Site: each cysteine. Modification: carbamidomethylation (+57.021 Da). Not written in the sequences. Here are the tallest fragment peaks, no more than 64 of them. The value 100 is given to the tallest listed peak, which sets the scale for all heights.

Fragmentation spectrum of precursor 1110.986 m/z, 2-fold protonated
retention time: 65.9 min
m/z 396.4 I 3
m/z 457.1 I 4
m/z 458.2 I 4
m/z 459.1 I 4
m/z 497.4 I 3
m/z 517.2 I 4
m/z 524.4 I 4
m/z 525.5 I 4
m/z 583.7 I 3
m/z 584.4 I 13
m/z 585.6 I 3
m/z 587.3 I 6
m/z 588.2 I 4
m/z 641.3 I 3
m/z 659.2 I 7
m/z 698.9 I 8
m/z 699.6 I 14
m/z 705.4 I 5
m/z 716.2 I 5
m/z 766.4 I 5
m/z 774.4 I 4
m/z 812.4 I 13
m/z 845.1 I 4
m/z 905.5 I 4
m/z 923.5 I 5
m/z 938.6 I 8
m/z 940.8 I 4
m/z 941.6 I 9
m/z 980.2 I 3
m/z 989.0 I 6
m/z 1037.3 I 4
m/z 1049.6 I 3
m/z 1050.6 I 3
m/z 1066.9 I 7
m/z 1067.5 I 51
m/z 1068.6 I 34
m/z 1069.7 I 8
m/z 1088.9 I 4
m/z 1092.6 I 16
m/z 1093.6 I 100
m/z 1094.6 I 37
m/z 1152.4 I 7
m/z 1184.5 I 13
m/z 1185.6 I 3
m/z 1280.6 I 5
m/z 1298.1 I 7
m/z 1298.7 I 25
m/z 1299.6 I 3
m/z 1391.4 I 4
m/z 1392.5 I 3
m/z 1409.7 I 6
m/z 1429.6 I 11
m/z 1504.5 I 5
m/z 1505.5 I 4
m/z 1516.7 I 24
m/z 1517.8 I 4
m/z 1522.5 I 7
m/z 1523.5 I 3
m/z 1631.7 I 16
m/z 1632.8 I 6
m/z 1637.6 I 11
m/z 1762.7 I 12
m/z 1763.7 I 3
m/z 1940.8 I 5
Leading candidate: LMTIMDSMNDQELDSTDGAK[Label:13C(6)]
Confidence: almost certain
Modifications: a heavy SILAC label on K20
Elemental formula: C82[13C]6H147N23O37S3
Backbone bonds with an ion: 16 of 19
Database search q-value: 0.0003
Precursor neutral mass: 2219.957 Da
Identified fragments: 396.4 = y4 | 459.1 = b4 | 497.4 = y5 | 584.4 = y6 | 699.6 = y7 | 705.4 = b6 | 774.4 = b7-H2O | 812.4 = y8 | 905.5 = b8-H2O | 938.6 = y17^2 | 941.6 = y9 | 989.0 = y18^2 | 1037.3 = b9 | 1152.4 = b10 | 1184.5 = y11 | 1185.6 = y11+i | 1298.7 = y12 | 1299.6 = y12+i | 1409.7 = b12 | 1429.6 = y13 | 1504.5 = b13-H2O | 1516.7 = y14 | 1517.8 = y14+i | 1522.5 = b13 | 1523.5 = b13+i | 1631.7 = y15 | 1632.8 = y15+i | 1637.6 = b14 | 1762.7 = y16 | 1763.7 = y16+i | 1940.8 = b17

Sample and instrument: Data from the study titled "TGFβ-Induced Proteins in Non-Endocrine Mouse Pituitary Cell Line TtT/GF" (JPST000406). organism=Mus musculus. Conditions of this sample: strain: TtT/GF; material: cultured cells; silac mix: vehicle (light) and TGFβ (heavy); fraction: fraction 1. Proteolytic enzyme: trypsin. The mass spectrometer was LTQ Orbitrap. Low-resolution MS/MS; allow 0.5 m/z on fragment masses.